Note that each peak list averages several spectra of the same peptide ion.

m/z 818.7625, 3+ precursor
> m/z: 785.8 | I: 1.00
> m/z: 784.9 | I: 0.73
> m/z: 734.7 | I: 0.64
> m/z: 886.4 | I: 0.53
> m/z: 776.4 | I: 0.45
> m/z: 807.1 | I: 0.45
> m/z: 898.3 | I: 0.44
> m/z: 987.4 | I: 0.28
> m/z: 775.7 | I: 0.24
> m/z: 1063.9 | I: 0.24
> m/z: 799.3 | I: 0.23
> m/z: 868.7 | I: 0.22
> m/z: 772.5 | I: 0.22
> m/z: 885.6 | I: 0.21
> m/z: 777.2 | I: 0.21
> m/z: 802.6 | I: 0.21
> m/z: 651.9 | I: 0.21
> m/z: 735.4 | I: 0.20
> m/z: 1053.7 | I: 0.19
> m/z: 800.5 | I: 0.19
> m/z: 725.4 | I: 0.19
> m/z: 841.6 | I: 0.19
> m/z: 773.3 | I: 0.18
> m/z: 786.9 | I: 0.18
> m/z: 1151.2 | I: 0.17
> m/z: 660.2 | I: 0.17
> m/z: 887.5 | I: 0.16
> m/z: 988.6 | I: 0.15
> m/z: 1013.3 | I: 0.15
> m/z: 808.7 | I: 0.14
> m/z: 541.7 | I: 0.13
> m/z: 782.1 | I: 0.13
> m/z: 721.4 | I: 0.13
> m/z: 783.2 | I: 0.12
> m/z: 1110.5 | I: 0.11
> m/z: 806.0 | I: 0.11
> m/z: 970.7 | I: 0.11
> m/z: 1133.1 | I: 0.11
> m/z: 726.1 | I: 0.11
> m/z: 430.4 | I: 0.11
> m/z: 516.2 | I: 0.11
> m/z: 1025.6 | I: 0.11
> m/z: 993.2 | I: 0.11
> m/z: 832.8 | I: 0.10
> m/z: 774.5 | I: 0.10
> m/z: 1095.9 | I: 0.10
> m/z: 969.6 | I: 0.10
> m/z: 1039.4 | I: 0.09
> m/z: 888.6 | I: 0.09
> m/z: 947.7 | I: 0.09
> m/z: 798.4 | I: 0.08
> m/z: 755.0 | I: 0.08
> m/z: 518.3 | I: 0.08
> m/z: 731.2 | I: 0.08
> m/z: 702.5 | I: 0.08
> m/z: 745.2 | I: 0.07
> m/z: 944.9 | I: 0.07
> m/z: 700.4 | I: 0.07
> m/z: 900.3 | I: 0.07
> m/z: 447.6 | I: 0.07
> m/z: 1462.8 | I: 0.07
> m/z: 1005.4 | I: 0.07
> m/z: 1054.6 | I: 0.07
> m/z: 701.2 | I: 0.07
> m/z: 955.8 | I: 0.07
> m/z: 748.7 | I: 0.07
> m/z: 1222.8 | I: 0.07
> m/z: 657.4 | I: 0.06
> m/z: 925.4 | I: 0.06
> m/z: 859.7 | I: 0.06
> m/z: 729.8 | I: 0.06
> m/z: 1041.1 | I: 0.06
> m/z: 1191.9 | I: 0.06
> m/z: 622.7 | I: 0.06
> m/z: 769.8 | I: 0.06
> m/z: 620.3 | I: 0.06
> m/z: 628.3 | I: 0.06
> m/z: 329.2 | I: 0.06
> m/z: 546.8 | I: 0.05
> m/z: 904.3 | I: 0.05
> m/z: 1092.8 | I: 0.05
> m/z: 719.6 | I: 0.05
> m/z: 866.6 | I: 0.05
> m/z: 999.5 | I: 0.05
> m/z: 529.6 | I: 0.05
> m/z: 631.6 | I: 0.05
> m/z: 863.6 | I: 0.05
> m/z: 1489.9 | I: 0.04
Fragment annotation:
* 329.2 = y3
* 430.4 = y4
* 546.8 = y11-H2O^2
* 657.4 = y6
* 660.2 = b6
* 734.7 = y14^2
* 772.5 = y7
* 784.9 = y15^2
* 785.8 = b15^2
* 841.6 = y16^2
* 885.6 = y8
* 886.4 = b8
* 887.5 = b8 M+1
* 898.3 = y17^2
* 947.7 = y18^2
* 969.6 = b9-H2O
* 987.4 = b9
* 988.6 = b9 M+1
* 1005.4 = y19^2
* 1013.3 = b19^2
* 1053.7 = y10
* 1063.9 = b20^2
* 1110.5 = y11
Best candidate: AM[Oxidation]NLDVLLTPM[Oxidation]LGPALDLNTPGR, 99%
Modified residues: oxidation on M2 and oxidation on M11; Elemental formula: C106H180N28O34S2; Intensity explained: 45%; Bonds covered: 13 of 22; Species: Rattus norvegicus; Order taken from the database: A1-L4, P10-L12, P14-A15, L18-N19, P21-R23

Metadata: Biological source: Rattus norvegicus. Which fragmentation method? CID. Expect fragment mass errors of up to 0.5 m/z.